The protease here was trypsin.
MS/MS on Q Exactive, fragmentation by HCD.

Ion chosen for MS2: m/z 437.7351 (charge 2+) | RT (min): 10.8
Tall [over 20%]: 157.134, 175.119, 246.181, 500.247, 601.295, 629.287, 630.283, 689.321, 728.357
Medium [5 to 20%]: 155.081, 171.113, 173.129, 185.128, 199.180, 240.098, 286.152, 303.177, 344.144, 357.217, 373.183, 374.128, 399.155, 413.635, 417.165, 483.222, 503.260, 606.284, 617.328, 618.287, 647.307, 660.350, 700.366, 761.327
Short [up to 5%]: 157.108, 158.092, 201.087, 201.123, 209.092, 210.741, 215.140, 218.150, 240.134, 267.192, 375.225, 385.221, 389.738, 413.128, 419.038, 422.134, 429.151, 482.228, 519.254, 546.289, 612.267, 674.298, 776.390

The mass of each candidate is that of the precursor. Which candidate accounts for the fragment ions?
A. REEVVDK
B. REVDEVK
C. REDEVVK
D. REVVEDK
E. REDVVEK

Answer: B (REVDEVK). Looking at matched b and y ions, we get 2 for A, 7 for B, 4 for C, 3 for D and 4 for E.

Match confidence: secure
Fragment annotation:
246.18 → y2
286.15 → b2
344.14 → internal EVD
357.22 → y3-H2O
375.23 → y3
385.22 → b3
483.22 → b4-NH3
500.25 → b4
601.30 → a5
612.27 → b5-NH3
629.29 → b5
700.37 → a6
728.36 → b6